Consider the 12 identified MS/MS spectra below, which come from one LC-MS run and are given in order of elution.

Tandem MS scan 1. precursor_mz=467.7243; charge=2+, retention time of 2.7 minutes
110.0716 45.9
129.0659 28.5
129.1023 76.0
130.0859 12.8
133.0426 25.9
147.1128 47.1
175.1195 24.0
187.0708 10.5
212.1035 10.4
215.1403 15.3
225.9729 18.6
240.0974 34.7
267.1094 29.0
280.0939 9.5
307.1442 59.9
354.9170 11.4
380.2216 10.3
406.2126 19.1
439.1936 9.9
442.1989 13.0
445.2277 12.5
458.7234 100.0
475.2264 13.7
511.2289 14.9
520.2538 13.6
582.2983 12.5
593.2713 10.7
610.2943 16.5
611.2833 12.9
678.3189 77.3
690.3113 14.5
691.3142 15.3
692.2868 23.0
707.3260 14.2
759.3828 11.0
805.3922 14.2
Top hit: QQGTNVC[Carbamidomethyl]K
Estimated probability: 0.99
Interpreted peaks:
y1-H2O 129.1023
y1-NH3 130.0859
imm C(cam) 133.0426
y1 147.1128
b2-NH3 240.0974
y2 307.1442
y3 406.2126
prec-H2O++ 458.7234
b5-H2O 511.2289
y4 520.2538
b6-H2O 610.2943
b6-NH3 611.2833
y6 678.3189

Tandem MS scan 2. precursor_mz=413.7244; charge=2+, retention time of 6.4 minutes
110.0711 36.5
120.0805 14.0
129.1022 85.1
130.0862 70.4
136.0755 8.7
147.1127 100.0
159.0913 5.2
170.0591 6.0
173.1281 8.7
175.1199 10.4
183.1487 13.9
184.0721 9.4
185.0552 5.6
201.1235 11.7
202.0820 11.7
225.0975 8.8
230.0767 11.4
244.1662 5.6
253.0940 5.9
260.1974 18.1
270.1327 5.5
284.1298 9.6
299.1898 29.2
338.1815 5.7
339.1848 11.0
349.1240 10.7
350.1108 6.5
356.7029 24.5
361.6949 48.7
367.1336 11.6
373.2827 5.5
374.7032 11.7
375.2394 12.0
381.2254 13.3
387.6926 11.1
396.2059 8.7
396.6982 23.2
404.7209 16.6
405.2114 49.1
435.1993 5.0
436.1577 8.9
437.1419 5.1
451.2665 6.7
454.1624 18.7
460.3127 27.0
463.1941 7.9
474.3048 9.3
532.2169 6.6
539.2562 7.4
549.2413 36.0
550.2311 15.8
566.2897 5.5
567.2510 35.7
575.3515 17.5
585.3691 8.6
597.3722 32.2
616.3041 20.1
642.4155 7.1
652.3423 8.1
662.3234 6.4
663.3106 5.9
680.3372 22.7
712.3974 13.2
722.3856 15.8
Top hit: NDHSLLK
Estimated probability: 0.99
Interpreted peaks:
imm H 110.0711
y1-H2O 129.1022
y1-NH3 130.0862
y1 147.1127
SL-CO internal 173.1281
SL internal 201.1235
a2 202.0820
HS internal 225.0975
b2 230.0767
DH internal 253.0940
y2 260.1974
b5++ 284.1298
y5++ 299.1898
HSL internal 338.1815
b3-H2O 349.1240
b3-NH3 350.1108
y6++ 356.7029
b3 367.1336
y3 373.2827
prec-H2O++ 404.7209
prec-NH3++ 405.2114
b4-H2O 436.1577
b4-NH3 437.1419
HSLL internal 451.2665
b4 454.1624
y4 460.3127
a5 539.2562
b5-H2O 549.2413
b5-NH3 550.2311
b5 567.2510
y5 597.3722
a6 652.3423
b6-H2O 662.3234
b6-NH3 663.3106
b6 680.3372
y6 712.3974

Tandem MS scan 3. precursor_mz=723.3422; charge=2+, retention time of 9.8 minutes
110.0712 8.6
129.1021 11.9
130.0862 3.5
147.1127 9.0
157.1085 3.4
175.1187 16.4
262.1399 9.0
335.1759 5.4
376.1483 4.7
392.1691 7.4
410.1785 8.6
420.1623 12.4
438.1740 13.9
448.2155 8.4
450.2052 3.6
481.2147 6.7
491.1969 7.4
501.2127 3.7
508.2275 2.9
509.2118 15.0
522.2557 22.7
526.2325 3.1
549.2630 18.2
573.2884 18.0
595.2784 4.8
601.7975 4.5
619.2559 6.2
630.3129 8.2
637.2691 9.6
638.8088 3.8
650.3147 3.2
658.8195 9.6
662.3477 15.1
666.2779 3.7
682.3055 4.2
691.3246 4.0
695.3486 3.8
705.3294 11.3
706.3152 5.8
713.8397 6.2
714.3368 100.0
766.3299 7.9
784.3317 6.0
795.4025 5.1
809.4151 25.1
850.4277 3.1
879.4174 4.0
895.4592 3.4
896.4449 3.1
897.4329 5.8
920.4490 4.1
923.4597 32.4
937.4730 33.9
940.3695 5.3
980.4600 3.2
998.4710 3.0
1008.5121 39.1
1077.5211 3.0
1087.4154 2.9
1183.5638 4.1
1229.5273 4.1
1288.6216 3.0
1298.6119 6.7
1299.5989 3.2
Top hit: EGGGHAQFITGTDR
Estimated probability: 0.99
Interpreted peaks:
imm H 110.0712
y1-H2O 157.1085
y1 175.1187
a5 410.1785
b5-H2O 420.1623
b5 438.1740
y4 448.2155
a6 481.2147
b6-H2O 491.1969
b6 509.2118
y5 549.2630
y10++ 573.2884
y11++ 601.7975
b7-H2O 619.2559
y12++ 630.3129
b7 637.2691
y13-NH3++ 650.3147
y13++ 658.8195
y6 662.3477
prec-H2O++ 714.3368
b8-H2O 766.3299
b8 784.3317
y7 809.4151
b9-H2O 879.4174
y8-NH3 920.4490
y8 937.4730
b10-H2O 980.4600
b10 998.4710
y9 1008.5121
y13-H2O 1298.6119
y13-NH3 1299.5989

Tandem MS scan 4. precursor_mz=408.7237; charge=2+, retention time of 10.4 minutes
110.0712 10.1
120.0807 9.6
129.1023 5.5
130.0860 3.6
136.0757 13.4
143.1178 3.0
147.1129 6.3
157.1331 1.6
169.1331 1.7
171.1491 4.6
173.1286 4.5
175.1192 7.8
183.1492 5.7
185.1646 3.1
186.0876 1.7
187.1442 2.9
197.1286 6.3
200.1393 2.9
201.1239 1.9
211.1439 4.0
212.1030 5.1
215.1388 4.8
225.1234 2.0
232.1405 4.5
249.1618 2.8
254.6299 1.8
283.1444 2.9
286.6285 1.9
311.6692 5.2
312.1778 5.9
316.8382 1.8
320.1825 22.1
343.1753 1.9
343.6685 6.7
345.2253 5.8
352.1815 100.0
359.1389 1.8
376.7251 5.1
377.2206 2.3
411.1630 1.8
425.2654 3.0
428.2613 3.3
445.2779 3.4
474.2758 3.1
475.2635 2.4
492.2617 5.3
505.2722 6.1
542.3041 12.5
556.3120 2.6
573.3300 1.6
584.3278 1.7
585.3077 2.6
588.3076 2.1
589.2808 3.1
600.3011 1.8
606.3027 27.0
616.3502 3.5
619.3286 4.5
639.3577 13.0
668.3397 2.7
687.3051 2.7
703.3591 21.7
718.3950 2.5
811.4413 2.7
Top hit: LPNM[Oxidation]LGR
Estimated probability: 0.99
Interpreted peaks:
y1 175.1192
a2 183.1492
b2 211.1439
PN internal 212.1030
y2 232.1405
y6-CH4SO++ 320.1825
y6-NH3++ 343.6685
y3 345.2253
y6++ 352.1815
PNM[Oxidation] internal 359.1389
prec-CH4SO++ 376.7251
y4-CH4SO 428.2613
y4 492.2617
y5-CH4SO 542.3041
b5 585.3077
y5-NH3 589.2808
y5 606.3027
y6-CH4SO 639.3577
y6 703.3591

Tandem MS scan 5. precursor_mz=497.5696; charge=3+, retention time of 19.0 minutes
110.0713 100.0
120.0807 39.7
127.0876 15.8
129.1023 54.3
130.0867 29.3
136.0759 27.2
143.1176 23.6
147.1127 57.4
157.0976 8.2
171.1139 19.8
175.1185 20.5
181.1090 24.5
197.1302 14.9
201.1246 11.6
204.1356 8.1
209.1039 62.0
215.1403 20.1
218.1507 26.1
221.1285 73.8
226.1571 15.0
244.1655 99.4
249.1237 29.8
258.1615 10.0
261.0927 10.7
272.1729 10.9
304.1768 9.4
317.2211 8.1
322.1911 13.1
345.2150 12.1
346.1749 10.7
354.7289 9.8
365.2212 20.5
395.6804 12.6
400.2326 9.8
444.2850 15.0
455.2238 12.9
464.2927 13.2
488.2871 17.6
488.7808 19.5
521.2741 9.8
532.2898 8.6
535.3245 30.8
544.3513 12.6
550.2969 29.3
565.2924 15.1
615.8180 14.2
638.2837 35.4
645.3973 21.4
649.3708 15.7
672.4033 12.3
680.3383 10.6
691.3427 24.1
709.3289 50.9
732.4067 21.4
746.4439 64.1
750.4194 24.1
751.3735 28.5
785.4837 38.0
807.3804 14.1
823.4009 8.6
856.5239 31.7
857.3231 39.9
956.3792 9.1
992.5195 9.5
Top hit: METHGGEDVAVFAK
Estimated probability: 0.99
Interpreted peaks:
imm H 110.0713
imm F 120.0807
y1-H2O 129.1023
y1-NH3 130.0867
y1 147.1127
y2-NH3 201.1246
y2 218.1507
b2 261.0927
y3 365.2212
y4 464.2927
y5 535.3245
y11++ 565.2924
y12++ 615.8180
y13++ 680.3383
y7-NH3 732.4067
b8 857.3231
b9 956.3792
y10 992.5195
Further peaks fit a co-eluting peptide: HALLDVTPK, 2+, precursor 497.29. Ions: b2 209.1039, b3 322.1911, y3 345.2150, y4 444.2850, b6 649.3708, y6 672.4033, b7 750.4194, y7 785.4837, y8 856.5239

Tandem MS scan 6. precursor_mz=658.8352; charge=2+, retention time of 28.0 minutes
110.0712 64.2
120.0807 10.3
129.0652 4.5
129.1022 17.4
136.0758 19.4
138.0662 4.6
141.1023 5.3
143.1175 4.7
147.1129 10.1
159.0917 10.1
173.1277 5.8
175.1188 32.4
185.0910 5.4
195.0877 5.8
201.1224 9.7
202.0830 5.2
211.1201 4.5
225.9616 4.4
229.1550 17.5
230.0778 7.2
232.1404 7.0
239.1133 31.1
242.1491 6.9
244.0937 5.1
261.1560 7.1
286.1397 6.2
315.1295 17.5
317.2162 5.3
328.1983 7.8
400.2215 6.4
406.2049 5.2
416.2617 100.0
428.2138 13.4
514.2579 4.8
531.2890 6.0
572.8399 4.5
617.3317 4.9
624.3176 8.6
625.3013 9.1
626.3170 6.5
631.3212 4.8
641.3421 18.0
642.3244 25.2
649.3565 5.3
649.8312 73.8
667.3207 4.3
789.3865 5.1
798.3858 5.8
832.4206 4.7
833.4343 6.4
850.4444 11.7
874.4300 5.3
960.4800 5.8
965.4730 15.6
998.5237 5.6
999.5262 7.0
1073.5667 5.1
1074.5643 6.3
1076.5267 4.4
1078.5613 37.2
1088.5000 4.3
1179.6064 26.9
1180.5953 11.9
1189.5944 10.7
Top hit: HTLDSLMLSSGR
Estimated probability: 0.99
Interpreted peaks:
imm H 110.0712
y1 175.1188
a2 211.1201
y2 232.1404
b2 239.1133
y4 406.2049
prec-H2O++ 649.8312
b7 798.3858
y8 850.4444
y9 965.4730
y10 1078.5613
y11 1179.6064

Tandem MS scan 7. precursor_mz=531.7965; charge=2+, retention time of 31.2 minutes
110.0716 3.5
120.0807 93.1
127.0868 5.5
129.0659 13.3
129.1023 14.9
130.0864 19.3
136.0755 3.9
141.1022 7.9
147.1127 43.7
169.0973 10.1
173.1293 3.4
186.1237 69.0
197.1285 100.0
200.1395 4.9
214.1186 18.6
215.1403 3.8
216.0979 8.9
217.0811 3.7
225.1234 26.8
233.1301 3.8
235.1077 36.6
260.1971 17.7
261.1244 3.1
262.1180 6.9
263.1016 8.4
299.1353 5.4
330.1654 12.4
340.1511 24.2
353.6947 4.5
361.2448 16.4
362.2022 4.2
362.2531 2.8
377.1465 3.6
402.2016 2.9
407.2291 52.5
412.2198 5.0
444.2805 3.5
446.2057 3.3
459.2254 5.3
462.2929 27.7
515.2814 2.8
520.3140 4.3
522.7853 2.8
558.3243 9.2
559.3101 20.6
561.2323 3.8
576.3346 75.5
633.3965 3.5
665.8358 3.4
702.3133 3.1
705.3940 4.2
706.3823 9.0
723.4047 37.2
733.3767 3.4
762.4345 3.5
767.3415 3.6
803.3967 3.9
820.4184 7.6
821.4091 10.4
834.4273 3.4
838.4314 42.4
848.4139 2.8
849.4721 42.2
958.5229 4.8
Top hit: NVSEIIPYK
Estimated probability: 0.99
Interpreted peaks:
y1-H2O 129.1023
y1-NH3 130.0864
imm Y 136.0755
y1 147.1127
a2 186.1237
b2 214.1186
SEI internal 330.1654
y3 407.2291
y4 520.3140
prec-H2O++ 522.7853
y5 633.3965
y6 762.4345
y7 849.4721

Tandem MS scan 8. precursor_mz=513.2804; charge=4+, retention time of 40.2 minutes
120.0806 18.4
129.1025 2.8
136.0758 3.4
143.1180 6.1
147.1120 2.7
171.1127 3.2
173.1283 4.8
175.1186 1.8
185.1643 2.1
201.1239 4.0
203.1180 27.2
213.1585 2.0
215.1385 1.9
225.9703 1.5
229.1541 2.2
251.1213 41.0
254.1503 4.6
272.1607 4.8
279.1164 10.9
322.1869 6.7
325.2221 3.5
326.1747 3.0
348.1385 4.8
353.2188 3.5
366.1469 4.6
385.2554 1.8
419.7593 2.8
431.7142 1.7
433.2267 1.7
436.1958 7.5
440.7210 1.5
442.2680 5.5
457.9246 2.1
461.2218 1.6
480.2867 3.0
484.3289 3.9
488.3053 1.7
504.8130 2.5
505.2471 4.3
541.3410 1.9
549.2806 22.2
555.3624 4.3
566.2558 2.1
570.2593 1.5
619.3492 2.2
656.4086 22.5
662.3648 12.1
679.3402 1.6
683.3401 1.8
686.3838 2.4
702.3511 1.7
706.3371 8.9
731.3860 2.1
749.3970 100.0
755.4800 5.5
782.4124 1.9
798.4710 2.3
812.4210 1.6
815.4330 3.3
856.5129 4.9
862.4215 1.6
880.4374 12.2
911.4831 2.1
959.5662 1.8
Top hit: LEGHELPSDLPAHLVPPTK
Estimated probability: 0.90
Interpreted peaks:
y1-H2O 129.1025
y1 147.1120
a2 215.1385
a3 272.1607
y4 442.2680
y13+++ 457.9246
y9++ 480.2867
b5 566.2558
b6 679.3402
y13++ 686.3838
y9 959.5662
Further peaks fit a co-eluting peptide: FMSILC[Carbamidomethyl]TR, 2+, precursor 514.26. Ions: y1 175.1186, b2 279.1164, b3 366.1469, y3 436.1958, y4 549.2806, y5 662.3648, y6 749.3970, y7 880.4374

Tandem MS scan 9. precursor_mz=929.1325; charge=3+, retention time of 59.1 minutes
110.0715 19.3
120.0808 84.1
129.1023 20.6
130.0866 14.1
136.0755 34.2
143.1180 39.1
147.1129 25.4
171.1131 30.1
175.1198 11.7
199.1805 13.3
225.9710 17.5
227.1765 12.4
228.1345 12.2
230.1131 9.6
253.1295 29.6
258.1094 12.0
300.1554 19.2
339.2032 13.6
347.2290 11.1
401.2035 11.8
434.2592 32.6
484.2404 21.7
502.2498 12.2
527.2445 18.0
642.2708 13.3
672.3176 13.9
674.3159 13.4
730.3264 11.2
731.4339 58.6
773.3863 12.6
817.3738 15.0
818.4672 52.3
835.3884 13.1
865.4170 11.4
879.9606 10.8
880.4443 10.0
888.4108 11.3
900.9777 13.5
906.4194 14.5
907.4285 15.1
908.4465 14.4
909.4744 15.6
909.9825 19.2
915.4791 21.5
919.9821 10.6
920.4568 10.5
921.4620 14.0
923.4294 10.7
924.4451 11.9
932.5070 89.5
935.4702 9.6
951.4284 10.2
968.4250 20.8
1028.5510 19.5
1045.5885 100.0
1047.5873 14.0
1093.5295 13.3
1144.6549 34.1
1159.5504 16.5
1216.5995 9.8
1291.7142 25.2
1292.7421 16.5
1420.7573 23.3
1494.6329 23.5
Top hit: GLETTSTYDPATQEFVLNSPTVSSIK
Estimated probability: 0.99
Interpreted peaks:
imm F 120.0808
y1-H2O 129.1023
y1-NH3 130.0866
imm Y 136.0755
a2 143.1180
y1 147.1129
b2 171.1131
LN internal 228.1345
TQ internal 230.1131
QE internal 258.1094
b3 300.1554
y3 347.2290
b4 401.2035
y4 434.2592
b5-H2O 484.2404
b5 502.2498
PATQE internal 527.2445
b7-H2O 672.3176
PATQEF internal 674.3159
y7 731.4339
y8 818.4672
b8-H2O 835.3884
y17-NH3++ 900.9777
y17++ 909.4744
y17++ iso1 909.9825
y9-NH3 915.4791
y9 932.5070
b9 968.4250
y10-NH3 1028.5510
y10 1045.5885
y11 1144.6549
y12 1291.7142
y13 1420.7573

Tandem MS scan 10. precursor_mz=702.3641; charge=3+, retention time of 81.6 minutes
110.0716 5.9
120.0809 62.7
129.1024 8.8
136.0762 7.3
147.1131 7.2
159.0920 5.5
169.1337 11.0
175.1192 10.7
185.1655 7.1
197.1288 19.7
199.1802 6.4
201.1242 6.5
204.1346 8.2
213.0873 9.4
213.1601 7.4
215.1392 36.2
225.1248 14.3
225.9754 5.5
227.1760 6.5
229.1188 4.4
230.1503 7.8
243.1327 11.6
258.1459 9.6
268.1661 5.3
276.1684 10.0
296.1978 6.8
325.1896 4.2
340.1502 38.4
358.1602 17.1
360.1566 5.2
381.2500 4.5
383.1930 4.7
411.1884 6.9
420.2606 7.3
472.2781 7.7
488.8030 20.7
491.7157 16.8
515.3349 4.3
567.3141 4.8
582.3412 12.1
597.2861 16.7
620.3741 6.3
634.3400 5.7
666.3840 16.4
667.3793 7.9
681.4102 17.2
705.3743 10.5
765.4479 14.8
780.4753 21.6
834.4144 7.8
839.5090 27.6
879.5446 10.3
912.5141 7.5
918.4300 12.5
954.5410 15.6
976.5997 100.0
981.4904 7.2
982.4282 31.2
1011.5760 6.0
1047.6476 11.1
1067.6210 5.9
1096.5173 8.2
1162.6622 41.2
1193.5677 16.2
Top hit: PGLLLGDVFPDFEADTTIGK
Estimated probability: 0.99
Interpreted peaks:
imm F 120.0809
y1-H2O 129.1024
y1 147.1131
y4-NH3++ 201.1242
y2 204.1346
b3 268.1661
FPD internal 360.1566
b4 381.2500
y11++ 597.2861
y6 634.3400
b7 666.3840
y7 705.3743
b8 765.4479
y8 834.4144
b9 912.5141
y9 981.4904
y10 1096.5173
y11 1193.5677
Further peaks fit a co-eluting peptide: EIDAPVVVFIFR, 2+, precursor 702.90. Ions: y1 175.1192, b2 243.1327, b3 358.1602, y4 582.3412, y5 681.4102, y6 780.4753, y7 879.5446, y8 976.5997, y10 1162.6622

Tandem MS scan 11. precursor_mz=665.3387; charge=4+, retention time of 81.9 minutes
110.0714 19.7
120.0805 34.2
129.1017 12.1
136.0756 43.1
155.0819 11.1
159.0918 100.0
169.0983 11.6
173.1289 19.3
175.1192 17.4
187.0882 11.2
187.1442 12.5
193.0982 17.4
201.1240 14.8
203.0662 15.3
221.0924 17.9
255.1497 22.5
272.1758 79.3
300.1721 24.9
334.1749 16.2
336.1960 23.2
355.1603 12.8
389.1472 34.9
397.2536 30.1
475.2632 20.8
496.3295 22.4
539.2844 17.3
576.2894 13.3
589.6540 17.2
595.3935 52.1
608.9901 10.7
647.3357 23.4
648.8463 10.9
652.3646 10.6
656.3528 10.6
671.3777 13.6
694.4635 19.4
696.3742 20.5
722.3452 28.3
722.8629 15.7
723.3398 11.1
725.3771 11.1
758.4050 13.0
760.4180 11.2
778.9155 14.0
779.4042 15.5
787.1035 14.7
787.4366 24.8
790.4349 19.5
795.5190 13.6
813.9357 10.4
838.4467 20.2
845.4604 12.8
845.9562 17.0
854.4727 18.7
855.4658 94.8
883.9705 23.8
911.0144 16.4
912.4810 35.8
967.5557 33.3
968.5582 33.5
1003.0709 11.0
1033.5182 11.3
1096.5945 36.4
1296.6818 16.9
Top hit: SDWLGYLGPLLM[Oxidation]AEEGDTVVVHLK
Estimated probability: 0.90
Interpreted peaks:
imm H 110.0714
y1-H2O 129.1017
imm Y 136.0756
imm W 159.0918
b2 203.0662
LGY internal 334.1749
b3 389.1472
y3 397.2536
y4 496.3295
y16+++ 589.6540
y5 595.3935
y12++ 648.8463
y6 694.4635
y14++ 778.9155
y7 795.5190
y16++ 883.9705
y17++ 912.4810
y9 967.5557
y10 1096.5945
y12 1296.6818
Further peaks fit a co-eluting peptide: WLPAGEALLQM[Oxidation]ITIHLPSPVTAQR, 4+, precursor 665.37. Ions: y1 175.1192, b2 300.1721, y4 475.2632, b8 838.4467, y8 855.4658, y9 968.5582

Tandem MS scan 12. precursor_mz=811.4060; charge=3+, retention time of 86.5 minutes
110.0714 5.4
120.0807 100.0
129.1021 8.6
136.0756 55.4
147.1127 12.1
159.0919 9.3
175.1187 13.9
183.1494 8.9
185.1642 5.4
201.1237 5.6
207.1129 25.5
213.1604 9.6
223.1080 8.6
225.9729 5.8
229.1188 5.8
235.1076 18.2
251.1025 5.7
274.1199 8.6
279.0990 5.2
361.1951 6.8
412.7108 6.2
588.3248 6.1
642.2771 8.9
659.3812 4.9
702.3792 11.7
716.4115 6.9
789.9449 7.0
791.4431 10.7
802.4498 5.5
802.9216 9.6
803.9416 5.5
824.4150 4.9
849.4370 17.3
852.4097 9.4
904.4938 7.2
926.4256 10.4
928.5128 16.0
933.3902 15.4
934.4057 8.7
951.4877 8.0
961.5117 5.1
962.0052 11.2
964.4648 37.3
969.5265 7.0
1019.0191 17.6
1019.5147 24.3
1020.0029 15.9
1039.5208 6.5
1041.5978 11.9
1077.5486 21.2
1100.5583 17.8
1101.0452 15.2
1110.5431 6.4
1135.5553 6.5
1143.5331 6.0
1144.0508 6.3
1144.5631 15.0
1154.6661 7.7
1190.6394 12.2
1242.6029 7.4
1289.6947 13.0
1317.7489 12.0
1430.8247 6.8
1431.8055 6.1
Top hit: GSFPPM[Oxidation]WNPIVLLDFNNLWR
Estimated probability: 0.90
Interpreted peaks:
imm F 120.0807
imm W 159.0919
y1 175.1187
b3-H2O 274.1199
y2 361.1951
y4 588.3248
y5 702.3792
y6 849.4370
b8 933.3902
y7 964.4648
y8 1077.5486
b10 1143.5331
y9 1190.6394
b11 1242.6029
y10 1289.6947
Further peaks fit a co-eluting peptide: FSYDDDNFLYLLHTISETLK, 3+, precursor 812.06. Ions: y1 147.1127, b2 235.1076, y8 928.5128, y9 1041.5978, y11 1317.7489, y12 1430.8247

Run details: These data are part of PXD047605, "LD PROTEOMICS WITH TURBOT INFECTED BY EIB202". The sample analysed here came from Scophthalmus maximus. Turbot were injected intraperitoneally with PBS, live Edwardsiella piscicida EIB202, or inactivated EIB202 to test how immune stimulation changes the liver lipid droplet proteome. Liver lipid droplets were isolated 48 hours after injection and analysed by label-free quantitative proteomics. Sample details: material: liver lipid droplets; time: 48 hours post-injection; treatment: PBS injection (control). The protease here was trypsin. Setup: Q Exactive HF, HCD.